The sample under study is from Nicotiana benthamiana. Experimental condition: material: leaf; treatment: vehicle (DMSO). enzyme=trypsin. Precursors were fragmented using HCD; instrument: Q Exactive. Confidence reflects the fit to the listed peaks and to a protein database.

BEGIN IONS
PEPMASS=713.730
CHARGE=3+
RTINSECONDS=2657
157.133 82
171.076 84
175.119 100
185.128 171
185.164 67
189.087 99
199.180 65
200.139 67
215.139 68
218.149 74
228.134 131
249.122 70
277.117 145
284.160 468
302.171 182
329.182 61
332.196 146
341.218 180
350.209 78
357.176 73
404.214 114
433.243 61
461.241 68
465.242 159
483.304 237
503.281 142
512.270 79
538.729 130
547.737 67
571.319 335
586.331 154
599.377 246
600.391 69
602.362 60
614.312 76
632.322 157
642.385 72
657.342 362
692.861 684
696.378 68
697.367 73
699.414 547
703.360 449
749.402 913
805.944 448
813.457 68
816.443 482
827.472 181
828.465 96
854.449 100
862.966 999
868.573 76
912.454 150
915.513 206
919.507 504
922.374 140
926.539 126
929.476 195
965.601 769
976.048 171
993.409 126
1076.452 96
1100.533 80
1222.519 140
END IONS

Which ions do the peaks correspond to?
175.12	y1 +R
929.48	y8
465.24	y8++
571.32	y10++ +LV
657.34	y12++ +GD
692.86	y13++ +A
749.40	y14++ +L
805.94	y15++ +L
862.97	y16++ +N
919.51	y17++ +L
976.05	y18++ +L
189.09	b2 +ST
302.17	b3 +L
642.39	b6 +LNL
912.45	y8-NH3
854.45	y16-NH3++
171.08	b2-H2O
284.16	b3-H2O
512.27	b5-NH3
157.13	internal-LA-CO
185.13	internal-LA
200.14	internal-LN-CO
215.14	internal-TL
228.13	internal-LN
341.22	internal-LLN
357.18	internal-LAGD

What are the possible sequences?
- STLLNLLAGDLVPSEGEVRR, 99%
Likely co-fragmented peptide: LPMFGC[Carbamidomethyl]TDATQVLAEVGEAK, charge 3, m/z 713.01; its peaks: y2 218.15, y4 404.21, y5 503.28, y6 632.32, y7 703.36, y8 816.44, y9 915.51, b8 922.37, b9 993.41, b11 1222.52